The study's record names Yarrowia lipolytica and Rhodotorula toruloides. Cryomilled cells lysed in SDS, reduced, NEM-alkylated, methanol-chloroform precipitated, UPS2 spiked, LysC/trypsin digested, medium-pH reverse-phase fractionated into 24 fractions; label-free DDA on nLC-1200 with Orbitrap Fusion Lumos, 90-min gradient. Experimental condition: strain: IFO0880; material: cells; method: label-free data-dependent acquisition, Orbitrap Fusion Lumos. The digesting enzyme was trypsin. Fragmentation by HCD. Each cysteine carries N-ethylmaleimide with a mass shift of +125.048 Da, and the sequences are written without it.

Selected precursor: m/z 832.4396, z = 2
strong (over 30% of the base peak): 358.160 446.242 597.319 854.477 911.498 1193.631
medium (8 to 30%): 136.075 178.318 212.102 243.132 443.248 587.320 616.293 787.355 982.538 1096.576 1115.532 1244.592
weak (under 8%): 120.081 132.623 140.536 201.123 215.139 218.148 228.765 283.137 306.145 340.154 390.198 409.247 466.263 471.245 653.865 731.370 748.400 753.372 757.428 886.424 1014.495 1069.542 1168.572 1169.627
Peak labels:
ion	m/z
y(2)	218.148
y(4)	446.242
y(7)	757.428
y(8)	854.477
y(9)	911.498
y(10)	982.538
y(11)	1096.576
y(12)	1193.631
y(12)^2	597.319
y(13)^2	653.865
b(2)	243.132
b(3)	358.160
b(4)	471.245
b(7)	753.372
y(2)-NH3	201.123
b(3)-H2O	340.154
a(2)	215.139
a(4)	443.248
internal PN	212.102
internal PNA	283.137
Call: LEDLPNAGPPTLPMAK (99%)
Precursor error: -0.3 ppm; Matched intensity: 74%; Backbone bonds with an ion: 10 of 15; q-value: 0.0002; Organism: Rhodotorula toruloides; Neutral mass: 1662.865 Da; Order not shown by the fragments: L1-E2, P10-L12, P13-M14, A15-K16